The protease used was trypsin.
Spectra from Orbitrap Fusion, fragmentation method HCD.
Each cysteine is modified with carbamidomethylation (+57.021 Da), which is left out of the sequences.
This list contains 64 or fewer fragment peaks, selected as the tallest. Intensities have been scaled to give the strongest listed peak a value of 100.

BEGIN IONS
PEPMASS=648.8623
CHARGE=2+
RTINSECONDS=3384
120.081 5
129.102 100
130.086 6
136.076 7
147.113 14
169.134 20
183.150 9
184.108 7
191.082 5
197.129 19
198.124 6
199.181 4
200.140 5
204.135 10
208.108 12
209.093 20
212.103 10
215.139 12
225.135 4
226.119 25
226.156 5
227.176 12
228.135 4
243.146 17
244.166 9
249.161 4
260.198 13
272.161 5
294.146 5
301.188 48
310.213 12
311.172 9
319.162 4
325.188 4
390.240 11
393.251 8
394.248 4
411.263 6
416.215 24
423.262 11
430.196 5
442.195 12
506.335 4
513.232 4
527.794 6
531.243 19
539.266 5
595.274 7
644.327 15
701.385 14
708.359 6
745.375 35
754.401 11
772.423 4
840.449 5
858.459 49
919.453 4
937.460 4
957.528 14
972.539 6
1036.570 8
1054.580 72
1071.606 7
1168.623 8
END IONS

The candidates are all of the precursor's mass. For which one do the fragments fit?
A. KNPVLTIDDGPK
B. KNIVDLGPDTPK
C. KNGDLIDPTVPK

The answer is A, KNPVLTIDDGPK.

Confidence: firm
Peak identities:
mz,ion
129.102,y1-H2O
1054.580,y10
858.459,y8
301.188,y3
745.375,y7
226.119,b2-NH3
416.215,y4
169.134,PV-CO internal
197.129,PV internal
531.243,y5
243.146,b2
644.327,y6
147.113,y1
957.528,y9
215.139,LT internal
310.213,PVL internal
212.103,NP internal
244.166,y2
311.172,NPV internal
1168.623,y11
1036.570,y10-H2O
184.108,NP-CO internal
411.263,PVLT internal
130.086,y1-NH3
527.794,y10(2+)
226.156,y2-H2O
840.449,y8-H2O
513.232,y5-H2O
225.135,b2-H2O